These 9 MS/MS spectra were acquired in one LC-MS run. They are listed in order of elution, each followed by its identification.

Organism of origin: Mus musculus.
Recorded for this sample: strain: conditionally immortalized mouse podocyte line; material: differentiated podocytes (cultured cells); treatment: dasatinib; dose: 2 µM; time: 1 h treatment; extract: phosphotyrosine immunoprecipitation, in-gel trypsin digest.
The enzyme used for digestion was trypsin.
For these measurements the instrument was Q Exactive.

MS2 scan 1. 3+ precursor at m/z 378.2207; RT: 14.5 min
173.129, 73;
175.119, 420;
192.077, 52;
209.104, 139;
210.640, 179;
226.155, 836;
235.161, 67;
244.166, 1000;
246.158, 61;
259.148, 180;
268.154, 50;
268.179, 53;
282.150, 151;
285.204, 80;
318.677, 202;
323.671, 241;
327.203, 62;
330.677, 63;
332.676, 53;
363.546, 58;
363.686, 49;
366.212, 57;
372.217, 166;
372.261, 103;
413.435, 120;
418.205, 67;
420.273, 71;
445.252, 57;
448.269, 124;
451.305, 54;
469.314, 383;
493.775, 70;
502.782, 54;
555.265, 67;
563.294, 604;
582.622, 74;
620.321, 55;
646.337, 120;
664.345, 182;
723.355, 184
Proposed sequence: RKYDTPKPK
Assignment confidence: very high
Share of listed intensity explained: 67% | Cleavages seen: 7 of 8 | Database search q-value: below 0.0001 | Protein: Translocon-associated protein subunit beta (Ssr2, Q9CPW5) | Species: Mus musculus | Residues the ladder does not order: R1-K2
Interpreted peaks: {"244.166": "y2", "372.261": "y3", "469.314": "y4", "235.161": "y4²⁺", "285.204": "b2", "448.269": "b3", "563.294": "b4", "282.150": "b4²⁺", "664.345": "b5", "332.676": "b5²⁺", "445.252": "b7²⁺", "493.775": "b8²⁺", "226.155": "y2-H2O", "451.305": "y4-H2O", "268.179": "b2-NH3", "646.337": "b5-H2O", "323.671": "b5-H2O²⁺", "420.273": "a3", "372.217": "precursor-H2O³⁺", "327.203": "TPK internal"}

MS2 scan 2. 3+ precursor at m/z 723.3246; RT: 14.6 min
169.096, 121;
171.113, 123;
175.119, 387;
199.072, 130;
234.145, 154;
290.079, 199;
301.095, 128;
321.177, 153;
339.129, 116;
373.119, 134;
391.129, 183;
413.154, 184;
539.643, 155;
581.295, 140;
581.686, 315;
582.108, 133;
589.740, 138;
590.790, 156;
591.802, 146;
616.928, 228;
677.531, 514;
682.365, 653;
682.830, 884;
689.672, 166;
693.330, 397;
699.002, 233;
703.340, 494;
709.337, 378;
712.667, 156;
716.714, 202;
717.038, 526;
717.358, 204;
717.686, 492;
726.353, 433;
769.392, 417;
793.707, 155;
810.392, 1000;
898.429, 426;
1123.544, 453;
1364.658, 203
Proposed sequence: ASC[+57.0215]ETPASPSGPQESPSVHSR
Assignment confidence: high
Share of listed intensity explained: 49% | Cleavages seen: 9 of 20 | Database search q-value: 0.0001 | Protein: A disintegrin and metalloproteinase with thrombospondin motifs 5 (Adamts5, Q9R001) | Species: Mus musculus | Residues the ladder does not order: A1-T5, P6-A7, P9-S10, P12-Q13, P16-S20
Interpreted peaks: {"175.119": "y1", "682.365": "y6", "769.392": "y7", "898.429": "y8", "1123.544": "y10", "590.790": "y11²⁺", "1364.658": "y13", "682.830": "y13²⁺", "726.353": "y14²⁺", "810.392": "y16²⁺", "301.095": "b3-H2O", "169.096": "PA internal", "290.079": "C[+57.0215]E internal", "373.119": "C[+57.0215]ET-H2O internal", "391.129": "C[+57.0215]ET internal"}

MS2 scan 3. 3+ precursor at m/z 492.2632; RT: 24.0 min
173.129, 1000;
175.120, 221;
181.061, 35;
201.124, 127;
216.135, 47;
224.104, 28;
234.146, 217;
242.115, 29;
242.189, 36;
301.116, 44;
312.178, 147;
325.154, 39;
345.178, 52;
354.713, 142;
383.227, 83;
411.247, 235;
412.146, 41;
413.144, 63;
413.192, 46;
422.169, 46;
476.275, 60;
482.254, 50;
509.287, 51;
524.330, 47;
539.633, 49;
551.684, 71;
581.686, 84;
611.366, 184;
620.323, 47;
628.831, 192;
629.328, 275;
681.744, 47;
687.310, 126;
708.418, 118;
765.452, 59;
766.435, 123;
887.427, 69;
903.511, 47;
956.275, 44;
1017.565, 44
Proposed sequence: SIQENGELKIESK
Assignment confidence: high
Share of listed intensity explained: 49% | Cleavages seen: 5 of 12 | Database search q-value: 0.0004 | Protein: UDP-glucuronic acid decarboxylase 1 (Uxs1, Q91XL3) | Species: Mus musculus | Residues the ladder does not order: S1-I2, Q3-E4, G6-K9, I10-E11, S12-K13
Interpreted peaks: {"234.146": "y2", "476.275": "y4", "903.511": "y8", "1017.565": "y9", "509.287": "y9²⁺", "201.124": "b2", "216.135": "y2-H2O", "345.178": "y3-H2O", "628.831": "y11-H2O²⁺", "629.328": "y11-NH3²⁺", "173.129": "a2", "242.189": "LK internal", "301.116": "ENG internal"}

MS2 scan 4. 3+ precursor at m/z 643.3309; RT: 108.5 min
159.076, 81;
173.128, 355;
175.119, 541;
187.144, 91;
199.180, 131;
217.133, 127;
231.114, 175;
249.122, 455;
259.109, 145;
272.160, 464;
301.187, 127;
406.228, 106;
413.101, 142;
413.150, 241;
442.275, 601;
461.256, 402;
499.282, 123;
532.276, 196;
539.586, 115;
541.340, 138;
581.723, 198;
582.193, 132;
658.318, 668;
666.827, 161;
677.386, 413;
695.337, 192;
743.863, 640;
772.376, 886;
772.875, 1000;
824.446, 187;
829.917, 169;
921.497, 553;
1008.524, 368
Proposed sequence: TGLLGPGPGDGC[+57.0215]FTLPGRR
Assignment confidence: high
Share of listed intensity explained: 53% | Cleavages seen: 8 of 18 | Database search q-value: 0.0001 | Protein: Splicing regulator ARVCF (Arvcf, P98203) | Species: Mus musculus | Residues the ladder does not order: T1-G2, P8-D10, G11-R18
Interpreted peaks: {"175.119": "y1", "532.276": "y9²⁺", "666.827": "y12²⁺", "695.337": "y13²⁺", "743.863": "y14²⁺", "772.376": "y15²⁺", "159.076": "b2", "272.160": "b3", "658.318": "y12-NH3²⁺", "231.114": "FT-H2O internal", "249.122": "FT internal", "772.875": "y15²⁺ 13C"}

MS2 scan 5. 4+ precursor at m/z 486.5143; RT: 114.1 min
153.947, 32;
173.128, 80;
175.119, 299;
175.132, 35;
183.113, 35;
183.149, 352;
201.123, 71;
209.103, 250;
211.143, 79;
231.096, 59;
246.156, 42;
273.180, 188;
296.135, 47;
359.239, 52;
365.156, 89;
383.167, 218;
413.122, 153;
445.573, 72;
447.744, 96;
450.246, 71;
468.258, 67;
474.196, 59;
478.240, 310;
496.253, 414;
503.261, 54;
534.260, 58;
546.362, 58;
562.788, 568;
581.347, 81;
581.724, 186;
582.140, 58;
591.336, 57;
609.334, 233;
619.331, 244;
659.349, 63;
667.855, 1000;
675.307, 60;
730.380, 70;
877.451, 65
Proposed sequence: HASSILPITEFSDITRR
Assignment confidence: very high
Share of listed intensity explained: 83% | Cleavages seen: 10 of 16 | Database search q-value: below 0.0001 | Protein: Lamina-associated polypeptide 2, isoforms beta/delta/epsilon/gamma (Tmpo, Q61029) | Species: Mus musculus | Residues the ladder does not order: H1-A2, T9-E10, F11-D13, I14-R16
Interpreted peaks: {"175.119": "y1", "273.180": "y4²⁺", "447.744": "y7²⁺", "562.788": "y9²⁺", "619.331": "y10²⁺", "667.855": "y11²⁺", "445.573": "y11³⁺", "209.103": "b2", "296.135": "b3", "383.167": "b4", "496.253": "b5", "609.334": "b6", "730.380": "y6-NH3", "877.451": "y7-NH3", "503.261": "y8-H2O²⁺", "659.349": "y11-NH3²⁺", "365.156": "b4-H2O", "478.240": "b5-H2O", "468.258": "a5", "173.128": "SI-CO internal", "183.113": "SI-H2O internal", "183.149": "LP-CO internal", "201.123": "SI internal", "211.143": "LP internal", "231.096": "TE internal"}

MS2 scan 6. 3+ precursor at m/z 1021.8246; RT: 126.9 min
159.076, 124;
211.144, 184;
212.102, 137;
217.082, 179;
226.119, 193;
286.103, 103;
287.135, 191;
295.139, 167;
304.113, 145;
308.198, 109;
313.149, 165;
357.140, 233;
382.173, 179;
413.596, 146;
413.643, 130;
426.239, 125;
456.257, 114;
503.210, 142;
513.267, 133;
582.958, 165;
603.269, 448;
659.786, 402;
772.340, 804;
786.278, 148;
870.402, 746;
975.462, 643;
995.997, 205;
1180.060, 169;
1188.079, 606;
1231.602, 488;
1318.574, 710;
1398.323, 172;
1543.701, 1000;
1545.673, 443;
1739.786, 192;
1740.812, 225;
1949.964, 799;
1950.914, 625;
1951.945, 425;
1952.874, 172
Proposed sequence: SESAQVSPNTIPLPVPQPNTC[+57.0215]KDNGPC[+57.0215]R
Assignment confidence: high
Share of listed intensity explained: 71% | Cleavages seen: 10 of 27 | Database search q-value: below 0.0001 | Protein: Fibulin-2 (Fbln2, P37889) | Species: Mus musculus | Residues the ladder does not order: S1-E2, A4-Q5, P8-I11, P12-L13, P14-V15, P16-Q17, P18-D23, N24-R28
Interpreted peaks: {"603.269": "y5", "1318.574": "y11", "659.786": "y11²⁺", "1543.701": "y13", "772.340": "y13²⁺", "1739.786": "y15", "870.402": "y15²⁺", "1949.964": "y17", "975.462": "y17²⁺", "1188.079": "y21²⁺", "1231.602": "y22²⁺", "217.082": "b2", "304.113": "b3", "503.210": "b5", "286.103": "b3-H2O", "357.140": "b4-H2O", "159.076": "SA internal", "211.144": "IP internal", "212.102": "PN internal", "226.119": "PQ internal", "287.135": "SAQ internal", "295.139": "PNT-H2O internal", "308.198": "PLP internal", "313.149": "PNT internal"}

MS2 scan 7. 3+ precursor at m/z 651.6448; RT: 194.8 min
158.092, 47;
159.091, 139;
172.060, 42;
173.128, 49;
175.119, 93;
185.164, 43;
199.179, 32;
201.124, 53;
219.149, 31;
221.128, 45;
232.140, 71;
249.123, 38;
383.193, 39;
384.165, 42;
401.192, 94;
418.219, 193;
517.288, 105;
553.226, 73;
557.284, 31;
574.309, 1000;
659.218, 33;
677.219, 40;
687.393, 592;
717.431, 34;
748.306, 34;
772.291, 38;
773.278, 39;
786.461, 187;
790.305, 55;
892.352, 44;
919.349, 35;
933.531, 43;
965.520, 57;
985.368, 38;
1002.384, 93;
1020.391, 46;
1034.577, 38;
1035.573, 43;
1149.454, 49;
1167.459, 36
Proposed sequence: GTNEC[+57.0215]DIETFVLGVWGR
Assignment confidence: very high
Share of listed intensity explained: 83% | Cleavages seen: 11 of 16 | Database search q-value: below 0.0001 | Protein: Tubulointerstitial nephritis antigen-like (Tinagl1, Q99JR5) | Species: Mus musculus | Residues the ladder does not order: G1-D6
Interpreted peaks: {"175.119": "y1", "232.140": "y2", "418.219": "y3", "517.288": "y4", "574.309": "y5", "687.393": "y6", "786.461": "y7", "933.531": "y8", "1034.577": "y9", "677.219": "b6", "790.305": "b7", "919.349": "b8", "1020.391": "b9", "1167.459": "b10", "158.092": "y1-NH3", "401.192": "y3-NH3", "557.284": "y5-NH3", "772.291": "b7-H2O", "773.278": "b7-NH3", "1002.384": "b9-H2O", "1149.454": "b10-H2O", "221.128": "TF-CO internal", "249.123": "TF internal", "159.091": "Imm-W", "1035.573": "y9 13C"}

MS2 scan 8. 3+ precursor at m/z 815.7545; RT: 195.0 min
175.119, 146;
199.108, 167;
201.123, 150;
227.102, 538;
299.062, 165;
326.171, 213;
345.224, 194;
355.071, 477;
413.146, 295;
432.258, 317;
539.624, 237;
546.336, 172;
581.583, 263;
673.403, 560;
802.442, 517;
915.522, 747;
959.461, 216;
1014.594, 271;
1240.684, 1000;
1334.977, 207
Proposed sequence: LDLGSNEFTEVPEVLEQLSGLR
Assignment confidence: high
Share of listed intensity explained: 70% | Cleavages seen: 8 of 21 | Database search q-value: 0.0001 | Protein: Erbin (Erbin, Q80TH2) | Species: Mus musculus | Residues the ladder does not order: L1-V11, P12-E13, Q17-L18, G20-L21
Interpreted peaks: {"175.119": "y1", "345.224": "y3", "432.258": "y4", "673.403": "y6", "802.442": "y7", "915.522": "y8", "1014.594": "y9", "1240.684": "y11", "201.123": "a2", "199.108": "PE-CO internal", "227.102": "PE internal", "326.171": "EVP internal"}

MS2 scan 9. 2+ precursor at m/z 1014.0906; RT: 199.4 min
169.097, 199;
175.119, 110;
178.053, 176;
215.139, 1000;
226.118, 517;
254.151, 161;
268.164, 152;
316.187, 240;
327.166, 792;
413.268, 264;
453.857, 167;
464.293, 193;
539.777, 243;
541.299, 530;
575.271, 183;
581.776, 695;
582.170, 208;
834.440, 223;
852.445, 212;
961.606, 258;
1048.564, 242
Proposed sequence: GTLLPAVLTLPVPDVPQTPV
Assignment confidence: high
Share of listed intensity explained: 70% | Cleavages seen: 5 of 19 | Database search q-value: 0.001 | Protein: Kelch domain-containing protein 7A (Klhdc7a, A2APT9) | Species: Mus musculus | Residues the ladder does not order: G1-L10, P11-V12, P13-V15, P16-Q17, P19-V20
Interpreted peaks: {"215.139": "y2", "316.187": "y3", "541.299": "y5", "852.445": "y8", "1048.564": "y10", "834.440": "y8-H2O", "254.151": "b3-H2O", "464.293": "b5-H2O", "961.606": "b10-H2O", "169.097": "PA internal", "226.118": "PQ internal", "268.164": "PAV internal", "327.166": "PQT internal"}